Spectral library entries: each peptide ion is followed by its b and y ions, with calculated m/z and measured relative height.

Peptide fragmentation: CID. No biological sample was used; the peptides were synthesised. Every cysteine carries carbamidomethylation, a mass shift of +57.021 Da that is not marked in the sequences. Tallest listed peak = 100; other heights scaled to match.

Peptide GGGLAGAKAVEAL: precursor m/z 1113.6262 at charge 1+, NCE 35
```text
• 356.193; 1 (b5)
• 413.214; 2 (b6)
• 484.251; 8 (b7)
• 612.346; 19 (b8)
• 630.382; 15 (y6)
• 683.383; 42 (b9)
• 701.419; 5 (y7)
• 758.441; 13 (y8)
• 782.452; 86 (b10)
• 829.478; 7 (y9)
• 911.495; 73 (b11)
• 942.562; 2 (y10)
• 982.532; 100 (b12)
• 999.583; 11 (y11)
• 1056.605; 2 (y12)
```

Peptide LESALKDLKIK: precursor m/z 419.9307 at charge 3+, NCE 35
```text
• 243.134; 14 (b2)
• 251.192; 15 (y4^2)
• 260.197; 2 (y2)
• 308.705; 2 (y5^2)
• 372.753; 1 (y6^2)
• 388.292; 2 (y3)
• 401.203; 4 (b4)
• 429.295; 1 (y7^2)
• 464.813; 2 (y8^2)
• 499.798; 22 (b9^2)
• 501.376; 2 (y4)
• 508.329; 100 (y9^2)
• 556.340; 1 (b10^2)
• 572.850; 34 (y10^2)
• 616.403; 3 (y5)
• 757.409; 5 (b7)
```

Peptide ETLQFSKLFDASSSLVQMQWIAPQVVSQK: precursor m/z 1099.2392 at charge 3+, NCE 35
```text
• 344.182; 1 (b3)
• 362.203; 7 (y3)
• 461.272; 7 (y4)
• 472.240; 3 (b4)
• 474.263; 4 (b8^2)
• 485.290; 2 (y9^2)
• 547.798; 1 (b9^2)
• 560.340; 7 (y5)
• 578.330; 4 (y10^2)
• 605.311; 3 (b10^2)
• 619.309; 3 (b5)
• 640.830; 3 (b11^2)
• 642.359; 6 (y11^2)
• 684.346; 9 (b12^2)
• 688.399; 3 (y6)
• 706.341; 8 (b6)
• 707.879; 2 (y12^2)
• 727.862; 6 (b13^2)
• 771.909; 5 (y13^2)
• 785.452; 82 (y7)
• 821.443; 9 (y14^2)
• 827.920; 6 (b15^2)
• 834.436; 10 (b7)
• 856.489; 100 (y8)
• 877.454; 15 (b16^2)
• 921.501; 14 (y16^2)
• 941.483; 14 (b17^2)
• 947.520; 13 (b8)
• 965.017; 7 (y17^2)
• 969.573; 44 (y9)
• 1007.004; 14 (b18^2)
• 1008.533; 21 (y18^2)
• 1044.051; 14 (y19^2)
• 1071.033; 34 (b19^2)
• 1155.652; 44 (y10)
• 1164.073; 38 (b20^2)
• 1175.099; 7 (y21^2)
• 1209.615; 13 (b10)
• 1220.615; 63 (b21^2)
• 1231.641; 10 (y22^2)
• 1256.133; 86 (b22^2)
• 1280.652; 10 (b11)
• 1283.711; 17 (y11)
• 1295.688; 10 (y23^2)
• 1304.659; 11 (b23^2)
• 1339.205; 9 (y24^2)
• 1367.684; 11 (b12)
• 1368.689; 21 (b24^2)
• 1412.739; 17 (y25^2)
• 1414.751; 16 (y12)
• 1418.223; 13 (b25^2)
• 1454.716; 6 (b13)
• 1467.757; 34 (b26^2)
• 1476.768; 7 (y26^2)
• 1511.273; 13 (b27^2)
• 1533.310; 7 (y27^2)
• 1541.748; 8 (b14)
• 1542.810; 14 (y13)
• 1575.302; 14 (b28^2)
• 1583.834; 5 (y28^2)
• 1641.878; 4 (y14)
• 1654.832; 4 (b15)
• 1753.901; 7 (b16)
• 1754.962; 7 (y15)
• 1841.994; 3 (y16)
• 1881.959; 4 (b17)
```

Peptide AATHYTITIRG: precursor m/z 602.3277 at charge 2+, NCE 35
```text
• 232.140; 3 (y2)
• 244.129; 4 (b3)
• 323.153; 1 (b6^2)
• 330.706; 2 (y6^2)
• 345.224; 6 (y3)
• 381.188; 14 (b4)
• 412.237; 3 (y7^2)
• 430.219; 3 (b8^2)
• 446.272; 36 (y4)
• 480.767; 100 (y8^2)
• 486.761; 25 (b9^2)
• 531.291; 68 (y9^2)
• 544.251; 42 (b5)
• 559.356; 37 (y5)
• 564.812; 39 (b10^2)
• 566.809; 16 (y10^2)
• 645.299; 11 (b6)
• 660.404; 78 (y6)
• 758.383; 29 (b7)
• 823.467; 100 (y7)
• 859.431; 4 (b8)
• 960.526; 13 (y8)
• 972.515; 5 (b9)
• 1061.574; 4 (y9)
```

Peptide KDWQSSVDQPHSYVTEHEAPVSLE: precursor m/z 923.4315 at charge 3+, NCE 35
```text
• 348.177; 2 (y3)
• 430.208; 1 (b3)
• 544.298; 26 (y5)
• 615.335; 5 (y6)
• 645.299; 2 (b5)
• 654.802; 4 (b11^2)
• 698.318; 6 (b12^2)
• 730.849; 2 (y13^2)
• 744.377; 3 (y7)
• 779.850; 3 (b13^2)
• 799.378; 4 (y14^2)
• 829.384; 7 (b14^2)
• 831.400; 84 (b7)
• 847.905; 2 (y15^2)
• 879.908; 1 (b15^2)
• 881.436; 5 (y8)
• 911.934; 8 (y16^2)
• 944.429; 6 (b16^2)
• 946.427; 20 (b8)
• 969.447; 2 (y17^2)
• 1010.479; 2 (y9)
• 1012.958; 6 (b17^2)
• 1062.498; 2 (y19^2)
• 1074.485; 5 (b9)
• 1077.480; 16 (b18^2)
• 1106.014; 6 (y20^2)
• 1111.527; 4 (y10)
• 1112.998; 100 (b19^2)
• 1161.525; 3 (b20^2)
• 1211.059; 30 (b21^2)
• 1254.575; 13 (b22^2)
• 1263.083; 9 (y22^2)
• 1311.117; 7 (b23^2)
• 1320.596; 10 (y23^2)
• 1373.658; 2 (y12)
• 1460.690; 3 (y13)
```

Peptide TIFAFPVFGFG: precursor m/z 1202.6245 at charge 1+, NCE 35
```text
• 427.198; 3 (y4)
• 526.266; 2 (y5)
• 580.313; 5 (b5)
• 623.319; 49 (y6)
• 677.366; 3 (b6)
• 770.387; 15 (y7)
• 776.434; 11 (b7)
• 841.424; 4 (y8)
• 923.503; 20 (b8)
• 980.524; 31 (b9)
• 988.493; 12 (y9)
• 1101.577; 2 (y10)
• 1127.592; 100 (b10)
```

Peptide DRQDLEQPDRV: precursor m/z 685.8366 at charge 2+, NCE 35
```text
• 272.135; 2 (b2)
• 274.187; 11 (y2)
• 400.194; 5 (b3)
• 486.267; 8 (y4)
• 515.221; 23 (b4)
• 614.326; 16 (y5)
• 627.297; 12 (b10^2)
• 628.305; 100 (b5)
• 743.368; 3 (y6)
• 757.348; 18 (b6)
• 856.452; 25 (y7)
• 885.406; 11 (b7)
• 971.479; 3 (y8)
• 982.459; 4 (b8)
• 1097.486; 19 (b9)
• 1099.538; 4 (y9)
```

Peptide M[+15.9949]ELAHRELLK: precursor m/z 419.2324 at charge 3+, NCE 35
```text
• 147.113; 1 (y1)
• 260.197; 1 (y2)
• 277.085; 1 (b2)
• 373.281; 2 (y3)
• 377.687; 8 (b6^2)
• 390.169; 2 (b3)
• 398.245; 100 (y6^2)
• 433.764; 7 (y7^2)
• 490.306; 18 (y8^2)
• 498.750; 5 (b8^2)
• 555.292; 8 (b9^2)
```

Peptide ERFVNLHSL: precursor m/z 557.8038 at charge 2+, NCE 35
```text
• 219.134; 5 (y2)
• 286.151; 2 (b2)
• 356.193; 10 (y3)
• 448.741; 73 (b7^2)
• 469.277; 9 (y4)
• 492.257; 100 (b8^2)
• 493.283; 21 (y8^2)
• 532.288; 7 (b4)
• 583.320; 4 (y5)
• 646.331; 10 (b5)
• 759.415; 64 (b6)
• 829.457; 2 (y7)
• 896.474; 11 (b7)
```